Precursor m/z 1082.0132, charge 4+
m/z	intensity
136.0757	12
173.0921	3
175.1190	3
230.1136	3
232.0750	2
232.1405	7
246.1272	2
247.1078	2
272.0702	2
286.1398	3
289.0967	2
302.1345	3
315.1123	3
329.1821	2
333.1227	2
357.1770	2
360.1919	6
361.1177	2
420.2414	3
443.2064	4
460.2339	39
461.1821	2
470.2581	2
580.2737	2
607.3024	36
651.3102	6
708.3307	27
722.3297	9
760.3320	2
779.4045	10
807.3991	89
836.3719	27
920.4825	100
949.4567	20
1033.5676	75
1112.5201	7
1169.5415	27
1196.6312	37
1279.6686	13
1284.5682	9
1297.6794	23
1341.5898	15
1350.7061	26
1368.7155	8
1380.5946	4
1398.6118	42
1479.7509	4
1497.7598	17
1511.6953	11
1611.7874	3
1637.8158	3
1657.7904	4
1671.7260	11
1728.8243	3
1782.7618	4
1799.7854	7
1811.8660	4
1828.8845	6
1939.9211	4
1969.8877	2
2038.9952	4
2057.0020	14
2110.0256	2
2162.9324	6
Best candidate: [+304.2071]-DC[+57.0215]AGVILYTAEC[+57.0215]ATQVALDGIQC[+57.0215]LGGN[+0.9840]GYINDFPMGR, very strong, 99%
Molecular formula: C179[13C]7H291N47[15N]2O61S4
Theoretical neutral mass: 4324.0233 Da
Error: +0.1 ppm
Explained intensity: 96%
Protein match: Isovaleryl-CoA dehydrogenase, mitochondrial (Ivd, P12007)
Position in protein: 357-393
Protein's organism: Rattus norvegicus
Measured neutral mass: 4324.024 Da
Order taken from the database: T14-V16, A17-D19, G20-I21, P34-M35
Peak annotations:
| m/z | ion |
|---|---|
| 175.12 | y1 |
| 232.14 | y2 |
| 460.23 | y4 |
| 607.30 | y5 |
| 722.33 | y6 |
| 836.37 | y7 |
| 949.46 | y8 |
| 1112.52 | y9 |
| 1169.54 | y10 |
| 1284.57 | y11 |
| 1341.59 | y12 |
| 1398.61 | y13 |
| 1511.70 | y14 |
| 1671.73 | y15 |
| 1799.79 | y16 |
| 1969.89 | y18 |
| 420.24 | b1 |
| 580.27 | b2 |
| 651.31 | b3 |
| 708.33 | b4 |
| 807.40 | b5 |
| 920.48 | b6 |
| 1033.57 | b7 |
| 1196.63 | b8 |
| 1297.68 | b9 |
| 1368.72 | b10 |
| 1497.76 | b11 |
| 1657.79 | b12 |
| 1728.82 | b13 |
| 2057.00 | b16 |
| 443.21 | y4-NH3 |
| 1380.59 | y13-H2O |
| 1782.76 | y16-NH3 |
| 1279.67 | b9-H2O |
| 1350.71 | b10-H2O |
| 1479.75 | b11-H2O |
| 1811.87 | b14-H2O |
| 1939.92 | b15-H2O |
| 2039.00 | b16-H2O |
| 2110.03 | b17-H2O |
| 779.40 | a5 |
| 173.09 | internal TA |
| 230.11 | internal TQ |
| 232.08 | internal C[+57.0215]A |
| 286.14 | internal LDG |
| 289.10 | internal QC[+57.0215] |
| 302.13 | internal TAE |
| 315.11 | internal C[+57.0215]AT-H2O |
| 329.18 | internal TQV |
| 333.12 | internal C[+57.0215]AT |
| 357.18 | internal ALDG |
| 361.12 | internal AEC[+57.0215] |
| 461.18 | internal C[+57.0215]ATQ |
| 136.08 | Y immonium |

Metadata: The sample is from Rattus norvegicus. Experimental condition: material: hippocampus; time: aged (70 weeks old at start); tmt mix: ethanol gavage and water gavage rats; fraction: 6. Enzyme used for proteolysis: trypsin. The measurements were made on Q Exactive HF.